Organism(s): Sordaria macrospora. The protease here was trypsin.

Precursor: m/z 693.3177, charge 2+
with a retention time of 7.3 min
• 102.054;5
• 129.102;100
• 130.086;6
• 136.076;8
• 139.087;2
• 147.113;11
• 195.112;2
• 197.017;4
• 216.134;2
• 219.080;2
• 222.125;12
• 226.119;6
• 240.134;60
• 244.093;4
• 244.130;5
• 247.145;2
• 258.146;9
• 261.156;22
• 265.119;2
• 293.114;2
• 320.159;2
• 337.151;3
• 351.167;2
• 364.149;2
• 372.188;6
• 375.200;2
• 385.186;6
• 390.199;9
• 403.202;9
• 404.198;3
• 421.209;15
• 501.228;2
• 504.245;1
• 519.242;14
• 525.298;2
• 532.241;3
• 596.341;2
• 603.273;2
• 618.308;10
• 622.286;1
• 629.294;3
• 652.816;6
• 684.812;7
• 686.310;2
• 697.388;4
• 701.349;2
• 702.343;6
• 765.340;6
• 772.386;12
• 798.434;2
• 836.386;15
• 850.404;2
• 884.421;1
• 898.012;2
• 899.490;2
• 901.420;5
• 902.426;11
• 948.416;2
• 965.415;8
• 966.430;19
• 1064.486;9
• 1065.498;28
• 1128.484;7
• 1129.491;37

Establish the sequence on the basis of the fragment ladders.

The 2+ precursor at m/z 693.3177 corresponds to a neutral mass of 1384.621 Da.

y series | from C-terminus | start H2O + H+ (19.018):
y1 147.113: +128.095 = K
y2 261.156: +114.043 = N
y3 390.199: +129.043 = E
y4 519.242: +129.043 = E
y5 618.308: +99.066 = V
y6 765.340: +147.032 = M(+15.99)
y7 836.386: +71.046 = A
y8 965.415: +129.029 = E
y9 1128.484: +163.069 = Y
Taking the last y ion from MH+ leaves 257.14 = tentatively E + K, or R + T, order unknown

Reading the b ions from the N-terminus, with a proton (1.007) as the start:
b2 258.146: +257.139 = tentatively E + K, or R + T, order unknown
b3 421.209: +163.063 = Y

Sequence with mass gaps: <257.139>YEAM(+15.99)VEENK.

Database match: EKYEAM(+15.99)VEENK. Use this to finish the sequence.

257.139 = EK (calculated 257.138)
The whole peptide comes to 1384.618 Da, against 1384.621 measured.

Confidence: 0.99
Annotated peaks:
m/z 102.05: a1
m/z 129.10: y1-18
m/z 130.09: y1-17
m/z 136.08: imm(Y)
m/z 147.11: y1
m/z 219.08: int. AM(+15.99)
m/z 240.13: b2-18
m/z 244.09: int. EN
m/z 244.13: y2-17
m/z 258.15: b2
m/z 261.16: y2
m/z 265.12: int. YE-28
m/z 293.11: int. YE
m/z 364.15: int. YEA
m/z 372.19: y3-18
m/z 390.20: y3
m/z 403.20: b3-18
m/z 421.21: b3
m/z 501.23: y4-18
m/z 519.24: y4
m/z 532.24: b4-18
m/z 603.27: b5-18
m/z 618.31: y5
m/z 684.81: precursor-17^2
m/z 701.35: y6-64
m/z 765.34: y6
m/z 772.39: y7-64
m/z 836.39: y7
m/z 948.42: y8-17
m/z 965.42: y8
m/z 1064.49: y9-64
m/z 1128.48: y9